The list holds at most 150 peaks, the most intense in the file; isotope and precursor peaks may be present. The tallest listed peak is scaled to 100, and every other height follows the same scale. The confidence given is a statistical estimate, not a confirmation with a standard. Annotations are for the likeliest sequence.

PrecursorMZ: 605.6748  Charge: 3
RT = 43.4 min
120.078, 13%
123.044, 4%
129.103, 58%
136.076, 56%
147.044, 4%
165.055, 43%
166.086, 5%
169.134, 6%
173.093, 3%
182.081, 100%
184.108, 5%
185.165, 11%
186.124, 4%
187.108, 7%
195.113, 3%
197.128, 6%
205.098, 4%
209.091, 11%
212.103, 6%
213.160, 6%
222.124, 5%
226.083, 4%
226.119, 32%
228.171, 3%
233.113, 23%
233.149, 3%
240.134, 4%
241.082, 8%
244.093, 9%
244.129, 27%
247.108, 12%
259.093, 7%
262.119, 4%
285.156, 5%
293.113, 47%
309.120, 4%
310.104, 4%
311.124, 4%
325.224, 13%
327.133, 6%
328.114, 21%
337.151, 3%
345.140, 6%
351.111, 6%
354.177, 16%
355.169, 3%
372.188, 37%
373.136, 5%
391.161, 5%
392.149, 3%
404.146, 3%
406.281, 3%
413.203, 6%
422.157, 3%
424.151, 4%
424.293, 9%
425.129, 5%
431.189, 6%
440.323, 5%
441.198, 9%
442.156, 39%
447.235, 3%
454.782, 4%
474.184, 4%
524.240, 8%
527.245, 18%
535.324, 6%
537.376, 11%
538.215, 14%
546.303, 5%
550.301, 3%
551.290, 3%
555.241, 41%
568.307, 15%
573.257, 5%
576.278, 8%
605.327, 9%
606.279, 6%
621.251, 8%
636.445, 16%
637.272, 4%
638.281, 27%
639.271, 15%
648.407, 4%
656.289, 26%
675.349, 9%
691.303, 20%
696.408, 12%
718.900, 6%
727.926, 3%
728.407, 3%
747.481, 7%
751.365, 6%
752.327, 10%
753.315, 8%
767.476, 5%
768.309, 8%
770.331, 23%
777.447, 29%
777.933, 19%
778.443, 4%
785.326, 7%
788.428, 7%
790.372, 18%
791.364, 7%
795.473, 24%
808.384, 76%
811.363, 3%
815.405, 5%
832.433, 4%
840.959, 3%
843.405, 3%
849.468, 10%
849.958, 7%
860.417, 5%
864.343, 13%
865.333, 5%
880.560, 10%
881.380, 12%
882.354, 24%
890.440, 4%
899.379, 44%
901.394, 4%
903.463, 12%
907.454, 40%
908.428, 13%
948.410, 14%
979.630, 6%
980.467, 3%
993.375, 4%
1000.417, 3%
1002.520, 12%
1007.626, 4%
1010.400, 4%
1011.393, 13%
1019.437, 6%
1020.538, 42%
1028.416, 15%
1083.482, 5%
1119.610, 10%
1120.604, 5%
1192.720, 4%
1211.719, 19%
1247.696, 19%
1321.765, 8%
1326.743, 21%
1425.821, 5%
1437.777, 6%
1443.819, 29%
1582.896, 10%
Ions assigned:
233.113,y2
751.365,y6
808.384,y7
907.454,y8
1020.538,y9
1119.610,y10
1247.696,y11
1443.819,y13
244.129,b2
372.188,b3
568.307,b5
696.408,b6
795.473,b7
454.782,b8^2+
1007.626,b9
1582.896,b14
849.468,b15^2+
790.372,y7-H2O
791.364,y7-NH3
1002.520,y9-H2O
1425.821,y13-H2O
777.447,y14-H2O^2+
777.933,y14-NH3^2+
226.119,b2-H2O
354.177,b3-H2O
550.301,b5-H2O
840.959,b15-NH3^2+
767.476,a7
979.630,a9
325.224,internal PVK
391.161,internal NFE
424.293,internal PVKV
440.323,internal VKVL
447.235,internal GKNF
537.376,internal PVKVL
636.445,internal PVKVLV
120.078,imm. F
1120.604,y10 isotope
Interpretation: DKQPVKVLVGKNFEDV [99%]
PTMs: none
Chemical formula: C82H135N21O25
Theoretical neutral mass: 1813.9938 Da
Share of listed intensity explained: 34%
Bonds covered: 10 of 15
Organism: Homo sapiens
Precursor neutral mass: 1814.003 Da
Order taken from the database: D1-K2, P4-V5, K11-E14

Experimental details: Species sampled: Homo sapiens. No protease was added before measurement. The spectra were recorded on Q Exactive.